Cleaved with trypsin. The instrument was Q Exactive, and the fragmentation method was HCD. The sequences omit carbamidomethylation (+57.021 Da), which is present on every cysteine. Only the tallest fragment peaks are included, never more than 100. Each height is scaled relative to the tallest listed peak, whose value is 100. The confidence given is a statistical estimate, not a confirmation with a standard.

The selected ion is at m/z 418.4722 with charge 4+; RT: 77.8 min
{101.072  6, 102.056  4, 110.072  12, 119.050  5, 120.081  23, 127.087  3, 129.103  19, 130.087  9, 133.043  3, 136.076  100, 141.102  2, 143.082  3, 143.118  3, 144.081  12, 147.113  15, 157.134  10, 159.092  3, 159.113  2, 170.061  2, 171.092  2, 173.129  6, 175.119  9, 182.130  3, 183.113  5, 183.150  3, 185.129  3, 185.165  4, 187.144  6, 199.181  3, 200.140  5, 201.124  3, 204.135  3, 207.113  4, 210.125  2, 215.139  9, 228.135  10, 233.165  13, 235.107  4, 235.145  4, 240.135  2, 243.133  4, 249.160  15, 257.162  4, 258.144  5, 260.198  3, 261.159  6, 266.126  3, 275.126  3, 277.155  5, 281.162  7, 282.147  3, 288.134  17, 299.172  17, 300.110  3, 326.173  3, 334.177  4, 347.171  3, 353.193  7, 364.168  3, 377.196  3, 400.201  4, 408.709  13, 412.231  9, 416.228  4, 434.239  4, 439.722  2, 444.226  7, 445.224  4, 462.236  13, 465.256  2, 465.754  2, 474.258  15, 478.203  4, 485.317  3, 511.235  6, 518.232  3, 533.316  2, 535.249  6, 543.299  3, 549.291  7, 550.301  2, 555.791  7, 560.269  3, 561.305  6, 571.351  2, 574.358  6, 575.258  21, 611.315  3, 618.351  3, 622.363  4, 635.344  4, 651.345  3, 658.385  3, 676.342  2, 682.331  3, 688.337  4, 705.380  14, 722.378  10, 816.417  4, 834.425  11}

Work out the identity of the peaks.
147.113: y1 +K
412.231: y3 +HQ
549.291: y4 +H
705.380: y6 +GV
353.193: y6(2+)
834.425: y7 +E
474.258: y8(2+) +L
555.791: y9(2+) +Y
722.378: y12(2+) +AYV
228.135: b2 +QV
299.172: b3 +A
462.236: b4 +Y
561.305: b5 +V
129.103: y1-H2O
130.087: y1-NH3
257.162: y2-H2O
258.144: y2-NH3
816.417: y7-H2O
408.709: y7-H2O(2+)
465.256: y8-H2O(2+)
210.125: b2-H2O
281.162: b3-H2O
282.147: b3-NH3
444.226: b4-H2O
543.299: b5-H2O
101.072: a1
200.140: a2
434.239: a4
207.113: int. AY-CO
215.139: int. LE-CO
235.107: int. AY
243.133: int. LE
249.160: int. YL-CO
266.126: int. HQ
275.126: int. HH
277.155: int. YL
334.177: int. VAY
102.056: immonium E
110.072: immonium H
136.076: immonium Y
465.754: y8-H2O(2+) iso1

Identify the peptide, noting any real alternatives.
QVAYVYLEGVHHQK - high